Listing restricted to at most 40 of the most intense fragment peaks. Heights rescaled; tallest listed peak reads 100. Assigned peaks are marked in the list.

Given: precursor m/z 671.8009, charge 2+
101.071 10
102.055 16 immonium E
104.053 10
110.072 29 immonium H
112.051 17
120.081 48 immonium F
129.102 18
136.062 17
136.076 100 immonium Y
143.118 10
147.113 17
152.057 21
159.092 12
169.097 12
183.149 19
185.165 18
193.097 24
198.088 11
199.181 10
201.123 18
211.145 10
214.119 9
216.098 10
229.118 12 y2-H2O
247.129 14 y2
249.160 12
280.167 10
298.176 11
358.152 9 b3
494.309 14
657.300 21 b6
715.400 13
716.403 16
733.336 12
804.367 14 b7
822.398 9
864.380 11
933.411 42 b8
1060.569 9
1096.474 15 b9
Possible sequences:
* HGYIGEFEYID [near certain, 99%]
Modified residues: none
Chemical formula: C63H83N13O20
Calculated monoisotopic mass: 1341.5877 Da
Error: -0.4 ppm
Share of listed intensity explained: 45%
Bonds covered: 5 of 10
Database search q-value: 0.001
Measured neutral mass: 1341.587 Da
Cleavage: one end was not made by the enzyme
Stretches of unproven order: H1-Y3, I4-E6, I10-D11

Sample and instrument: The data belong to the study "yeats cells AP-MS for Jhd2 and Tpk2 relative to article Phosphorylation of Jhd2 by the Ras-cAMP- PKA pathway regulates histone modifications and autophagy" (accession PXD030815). Material from Saccharomyces cerevisiae was analysed. Sample details: material: affinity-purified protein complexes from cell lysate; medium: YPD rich medium; time: grown to OD600 1.0; extract: anti-FLAG or IgG bead affinity purification, on-bead trypsin digest. The proteins were cleaved with trypsin. Precursors were fragmented using HCD; instrument: Q Exactive HF.